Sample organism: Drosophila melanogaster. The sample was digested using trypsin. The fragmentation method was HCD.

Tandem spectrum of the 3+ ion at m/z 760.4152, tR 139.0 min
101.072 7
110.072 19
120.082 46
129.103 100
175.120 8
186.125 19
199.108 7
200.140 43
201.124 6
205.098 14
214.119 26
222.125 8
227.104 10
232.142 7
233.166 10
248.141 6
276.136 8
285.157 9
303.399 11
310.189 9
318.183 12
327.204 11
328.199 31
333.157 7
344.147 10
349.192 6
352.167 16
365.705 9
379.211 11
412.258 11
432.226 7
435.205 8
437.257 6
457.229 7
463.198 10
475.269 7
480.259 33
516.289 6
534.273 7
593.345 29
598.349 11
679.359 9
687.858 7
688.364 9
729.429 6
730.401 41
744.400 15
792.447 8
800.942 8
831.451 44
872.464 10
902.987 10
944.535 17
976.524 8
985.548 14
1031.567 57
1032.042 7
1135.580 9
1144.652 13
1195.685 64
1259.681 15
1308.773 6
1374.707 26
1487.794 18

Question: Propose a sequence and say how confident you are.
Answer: AKQFGFILDDISLTHLTFGR [99%]

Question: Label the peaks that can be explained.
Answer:
- imm Q, 101.072
- imm H, 110.072
- imm F, 120.082
- y1, 175.120
- b2, 200.140
- internal IS, 201.124
- internal FG, 205.098
- y2, 232.142
- internal QF-CO, 248.141
- internal QF, 276.136
- b3-H2O, 310.189
- internal GFI, 318.183
- b3, 328.199
- internal QFG, 333.157
- internal LDD, 344.147
- internal FGF, 352.167
- y6++, 365.705
- y3, 379.211
- internal ILDD, 457.229
- b4, 475.269
- y4, 480.259
- y9++, 516.289
- y5, 593.345
- b6, 679.359
- y12++, 687.858
- y12++ isotope, 688.364
- y6, 730.401
- y13++, 744.400
- b7, 792.447
- y14++, 800.942
- y7, 831.451
- y16++, 902.987
- y8, 944.535
- y17++, 976.524
- y9, 1031.567
- y18-NH3++, 1032.042
- b10, 1135.580
- y10, 1144.652
- y11, 1259.681
- y12, 1374.707
- y13, 1487.794

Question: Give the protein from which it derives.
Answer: Prohibitin 1 (Phb1, P24156), residues 158 to 177.

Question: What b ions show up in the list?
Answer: b2, b3, b4, b6, b7 and b10.